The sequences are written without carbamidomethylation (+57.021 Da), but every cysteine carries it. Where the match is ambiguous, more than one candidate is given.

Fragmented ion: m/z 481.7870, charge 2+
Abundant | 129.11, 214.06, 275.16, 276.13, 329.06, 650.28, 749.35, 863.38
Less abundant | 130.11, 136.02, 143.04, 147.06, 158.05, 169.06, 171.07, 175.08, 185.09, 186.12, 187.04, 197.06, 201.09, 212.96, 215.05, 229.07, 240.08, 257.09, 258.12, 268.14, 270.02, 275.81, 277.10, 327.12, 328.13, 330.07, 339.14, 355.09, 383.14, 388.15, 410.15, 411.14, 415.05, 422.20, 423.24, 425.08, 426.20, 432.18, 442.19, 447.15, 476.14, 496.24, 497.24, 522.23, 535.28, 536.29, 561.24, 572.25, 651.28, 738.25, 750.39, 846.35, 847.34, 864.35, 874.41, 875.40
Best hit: VNVDIFKK, 0.99
Calculated mass: 961.5597 Da; Precursor error: -0.2 ppm; Explained intensity: 49%; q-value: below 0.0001; Organism: Trichodesmium erythraeum; Residues the ladder does not order: none
Matched peaks:
147.06 y1
275.16 y2
422.20 y3
535.28 y4
268.14 y4^2
650.28 y5
749.35 y6
863.38 y7
432.18 y7^2
214.06 b2
129.11 y1-H2O
257.09 y2-H2O
197.06 b2-NH3
410.15 b4-H2O
186.12 a2
536.29 y4 iso1
651.28 y5 iso1
750.39 y6 iso1
864.35 y7 iso1

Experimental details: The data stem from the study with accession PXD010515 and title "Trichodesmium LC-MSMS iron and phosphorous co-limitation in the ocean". The sample was taken from Trichodesmium erythraeum IMS101. Sample details: strain: IMS101. Protease used: trypsin. Instrument: Orbitrap Fusion. MS2 resolution: low (0.5 m/z tolerance).